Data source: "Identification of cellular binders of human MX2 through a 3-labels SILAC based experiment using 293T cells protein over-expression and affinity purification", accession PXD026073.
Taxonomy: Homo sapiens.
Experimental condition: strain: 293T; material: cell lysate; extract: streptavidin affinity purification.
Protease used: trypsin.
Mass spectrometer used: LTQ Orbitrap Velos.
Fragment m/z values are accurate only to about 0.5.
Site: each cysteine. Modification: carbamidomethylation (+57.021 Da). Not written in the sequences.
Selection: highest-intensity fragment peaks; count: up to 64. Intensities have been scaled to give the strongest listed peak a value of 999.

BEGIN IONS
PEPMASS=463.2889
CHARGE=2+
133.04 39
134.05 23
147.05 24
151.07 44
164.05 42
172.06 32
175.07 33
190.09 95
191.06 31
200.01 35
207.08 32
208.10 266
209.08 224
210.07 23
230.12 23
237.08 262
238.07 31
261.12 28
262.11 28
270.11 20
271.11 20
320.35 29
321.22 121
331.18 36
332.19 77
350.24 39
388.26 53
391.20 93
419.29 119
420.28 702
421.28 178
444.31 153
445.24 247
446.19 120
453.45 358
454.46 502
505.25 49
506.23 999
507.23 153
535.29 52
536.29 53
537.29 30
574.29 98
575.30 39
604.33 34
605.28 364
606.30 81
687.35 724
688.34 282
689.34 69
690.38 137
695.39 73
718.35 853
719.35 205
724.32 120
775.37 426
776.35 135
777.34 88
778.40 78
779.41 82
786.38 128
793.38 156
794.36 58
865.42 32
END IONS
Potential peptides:
* R[+6.0201]VEDVLGK[+4.0251]	99%
Modified residues: a heavy SILAC label on R1 and a SILAC label on K8 | Molecular formula: C33[13C]6H66[2H]4N12O13 | Calculated monoisotopic mass: 924.5638 Da | From protein: Cytoplasmic dynein 1 heavy chain 1 (DYNC1H1, Q14204) | Taxon: Homo sapiens | Neutral mass: 924.563 Da | Order not shown by the fragments: R1-V2
Fragment assignments:
b4: 506.23
b6: 718.35
y4: 420.28
parent-H2O++: 454.46
b7: 775.37
b5: 605.28
y2: 208.10
b6 isotope: 719.35
y4 isotope: 421.28
b4 isotope: 507.23
a6: 690.38
b7 isotope: 776.35
y3: 321.22
y2-H2O: 190.09
b3: 391.20
b5 isotope: 606.30
y5: 535.29
y1: 151.07
y1-H2O: 133.04
b2: 262.11